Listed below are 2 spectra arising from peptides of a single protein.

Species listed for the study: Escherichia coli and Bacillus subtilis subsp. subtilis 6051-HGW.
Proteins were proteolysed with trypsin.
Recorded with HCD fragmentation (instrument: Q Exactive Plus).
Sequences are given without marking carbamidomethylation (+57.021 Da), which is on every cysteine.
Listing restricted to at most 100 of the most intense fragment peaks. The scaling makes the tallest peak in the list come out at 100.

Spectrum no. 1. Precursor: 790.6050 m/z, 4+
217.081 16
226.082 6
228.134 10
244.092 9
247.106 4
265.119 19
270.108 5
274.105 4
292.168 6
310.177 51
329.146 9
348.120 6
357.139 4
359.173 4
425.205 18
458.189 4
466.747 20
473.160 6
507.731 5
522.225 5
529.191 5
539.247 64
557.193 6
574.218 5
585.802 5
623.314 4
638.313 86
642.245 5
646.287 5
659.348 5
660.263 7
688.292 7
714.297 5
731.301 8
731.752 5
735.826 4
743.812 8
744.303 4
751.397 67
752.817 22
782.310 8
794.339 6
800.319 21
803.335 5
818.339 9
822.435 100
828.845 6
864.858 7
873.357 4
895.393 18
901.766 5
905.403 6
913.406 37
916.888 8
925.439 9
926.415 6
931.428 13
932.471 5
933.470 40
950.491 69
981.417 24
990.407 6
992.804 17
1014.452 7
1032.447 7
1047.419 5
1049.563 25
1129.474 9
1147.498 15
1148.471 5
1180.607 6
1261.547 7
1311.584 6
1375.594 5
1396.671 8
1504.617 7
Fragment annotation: internal TD at 217.081, internal NE-H2O at 226.082, internal VQ at 228.134, internal NE at 244.092, a2 at 265.119, internal TDG at 274.105, y2-H2O at 292.168, y2 at 310.177, internal VND at 329.146, internal SEM at 348.120, internal MVQ at 359.173, y3 at 425.205, y8-H2O++ at 466.747, b9-H2O++ at 507.731, y4-NH3 at 522.225, y4 at 539.247, y5 at 638.313, b5-H2O at 642.245, b5 at 660.263, b13++ at 688.292, b6 at 731.301, b14-H2O++ at 743.812, b14-NH3++ at 744.303, y6 at 751.397, b14++ at 752.817, b15-H2O++ at 794.339, b7-H2O at 800.319, b15++ at 803.335, b7 at 818.339, y7 at 822.435, b17-H2O++ at 873.357, b8-H2O at 913.406, b18-H2O++ at 916.888, b8 at 931.428, y8-H2O at 932.471, y8-NH3 at 933.470, y8 at 950.491, b19-H2O++ at 981.417, b19++ at 990.407, b9-H2O at 1014.452, b9 at 1032.447, b20-NH3++ at 1047.419, y9 at 1049.563, b10-H2O at 1129.474, b10 at 1147.498, y10 at 1180.607, b12 at 1261.547, b13 at 1375.594, y12 at 1396.671, b14 at 1504.617
Leading candidate: EYTEHASITDGGNETSASEMVQALVNDYK (confident, 99%)

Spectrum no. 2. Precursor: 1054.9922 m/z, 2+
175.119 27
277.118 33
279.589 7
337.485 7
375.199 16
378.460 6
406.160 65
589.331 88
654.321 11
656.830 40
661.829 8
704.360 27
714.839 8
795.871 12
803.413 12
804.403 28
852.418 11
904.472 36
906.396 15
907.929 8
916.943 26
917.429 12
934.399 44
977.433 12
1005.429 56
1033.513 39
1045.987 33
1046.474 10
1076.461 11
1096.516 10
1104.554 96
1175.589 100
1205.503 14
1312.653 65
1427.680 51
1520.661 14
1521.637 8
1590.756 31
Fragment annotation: y1 at 175.119, b2 at 277.118, y3 at 375.199, b3 at 406.160, y5 at 589.331, y12++ at 656.830, y6 at 704.360, y14++ at 795.871, y7 at 803.413, y15++ at 852.418, y8 at 904.472, a7 at 906.396, y16-H2O++ at 907.929, y16++ at 916.943, b7 at 934.399, a8 at 977.433, b8 at 1005.429, y9 at 1033.513, p-H2O++ at 1045.987, p-NH3++ at 1046.474, b9 at 1076.461, y10 at 1104.554, y11 at 1175.589, b10 at 1205.503, y12 at 1312.653, y13 at 1427.680, b13 at 1520.661, y14 at 1590.756
Leading candidate: FEELYDHAAETVDTIAER (confident, 99%)

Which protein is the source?
Metalloregulation DNA-binding stress protein (mrgA, P37960, Bacillus subtilis).

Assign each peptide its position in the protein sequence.
FEELYDHAAETVDTIAER (50-67), EYTEHASITDGGNETSASEMVQALVNDYK (81-109).

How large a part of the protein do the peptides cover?
The peptides include 47 of the 153 residues of the protein (31%).